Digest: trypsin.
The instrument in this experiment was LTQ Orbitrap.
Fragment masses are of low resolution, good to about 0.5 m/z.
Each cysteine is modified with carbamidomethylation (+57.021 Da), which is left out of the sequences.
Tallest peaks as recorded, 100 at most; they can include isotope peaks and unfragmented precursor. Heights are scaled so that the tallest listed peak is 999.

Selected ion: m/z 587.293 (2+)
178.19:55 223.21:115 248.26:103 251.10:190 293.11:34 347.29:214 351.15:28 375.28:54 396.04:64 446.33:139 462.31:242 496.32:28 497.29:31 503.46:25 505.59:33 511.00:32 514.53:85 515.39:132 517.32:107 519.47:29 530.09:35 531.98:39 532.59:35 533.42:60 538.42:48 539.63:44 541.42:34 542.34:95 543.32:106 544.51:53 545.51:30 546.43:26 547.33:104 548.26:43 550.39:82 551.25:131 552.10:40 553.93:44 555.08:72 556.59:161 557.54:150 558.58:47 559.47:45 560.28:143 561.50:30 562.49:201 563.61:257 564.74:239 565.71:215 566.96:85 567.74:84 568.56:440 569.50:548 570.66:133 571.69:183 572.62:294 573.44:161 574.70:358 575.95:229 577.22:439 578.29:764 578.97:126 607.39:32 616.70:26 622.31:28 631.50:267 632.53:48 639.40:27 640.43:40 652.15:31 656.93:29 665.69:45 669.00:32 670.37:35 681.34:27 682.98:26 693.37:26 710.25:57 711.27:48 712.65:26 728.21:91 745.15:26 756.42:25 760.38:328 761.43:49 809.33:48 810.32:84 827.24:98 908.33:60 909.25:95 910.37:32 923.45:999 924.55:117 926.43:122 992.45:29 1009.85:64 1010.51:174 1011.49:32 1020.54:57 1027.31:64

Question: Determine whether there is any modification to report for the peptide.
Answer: No modification to report.

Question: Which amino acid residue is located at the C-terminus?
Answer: It is lysine (K).

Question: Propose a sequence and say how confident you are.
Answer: YSYENAVVTK (0.99)

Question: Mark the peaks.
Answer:
248.26 → y2
347.29 → y3
446.33 → y4
517.32 → y5
631.50 → y6
760.38 → y7
923.45 → y8
462.31 → y8(2+)
1010.51 → y9
251.10 → b2
543.32 → b4
728.21 → b6
827.24 → b7
926.43 → b8
992.45 → y9-H2O
710.25 → b6-H2O
809.33 → b7-H2O
810.32 → b7-NH3
908.33 → b8-H2O
223.21 → a2
578.29 → p-H2O(2+)
632.53 → y6 M+1
761.43 → y7 M+1
924.55 → y8 M+1
1011.49 → y9 M+1

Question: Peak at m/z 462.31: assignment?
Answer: The ion y8(2+) gives the peak at m/z 462.31; it corresponds to the last 8 residues (YENAVVTK), charge 2+.

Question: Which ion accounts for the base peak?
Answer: m/z: 923.45 | Ion: y8 | Description: the last 8 residues (YENAVVTK), charge 1+

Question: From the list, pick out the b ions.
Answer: b2, b4, b6, b7 and b8.

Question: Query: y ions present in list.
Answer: y2, y3, y4, y5, y6, y7, y8 and y9.